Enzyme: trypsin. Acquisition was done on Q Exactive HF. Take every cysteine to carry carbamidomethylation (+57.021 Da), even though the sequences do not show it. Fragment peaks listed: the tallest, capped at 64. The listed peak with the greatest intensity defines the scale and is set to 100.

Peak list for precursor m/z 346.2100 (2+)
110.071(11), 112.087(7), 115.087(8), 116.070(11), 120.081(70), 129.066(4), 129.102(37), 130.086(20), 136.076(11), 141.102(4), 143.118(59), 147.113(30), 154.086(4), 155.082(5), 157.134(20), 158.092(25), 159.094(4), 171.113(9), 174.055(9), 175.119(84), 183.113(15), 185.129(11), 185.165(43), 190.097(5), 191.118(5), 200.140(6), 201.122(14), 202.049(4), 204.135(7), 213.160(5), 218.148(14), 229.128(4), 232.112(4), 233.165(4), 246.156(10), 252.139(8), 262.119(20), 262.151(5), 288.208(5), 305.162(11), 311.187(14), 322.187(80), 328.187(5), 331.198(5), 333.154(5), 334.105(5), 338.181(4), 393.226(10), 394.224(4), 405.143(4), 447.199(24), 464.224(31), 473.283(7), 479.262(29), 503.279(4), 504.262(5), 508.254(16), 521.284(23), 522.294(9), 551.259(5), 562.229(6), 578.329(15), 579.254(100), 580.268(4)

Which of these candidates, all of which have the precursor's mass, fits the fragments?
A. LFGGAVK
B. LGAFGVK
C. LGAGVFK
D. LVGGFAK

Option D. How many b and y ions match? 2 for A, 3 for B, 3 for C and 5 for D.

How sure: 95%
Ions assigned: 120.081 is immonium F, 185.165 is a2, 129.102 is y1-H2O, 147.113 is y1, 479.262 is y5, 262.119 is int GGF, 130.086 is y1-NH3, 578.329 is y6, 218.148 is y2, 201.122 is y2-NH3, 200.140 is y2-H2O, 333.154 is int GGFA, 213.160 is b2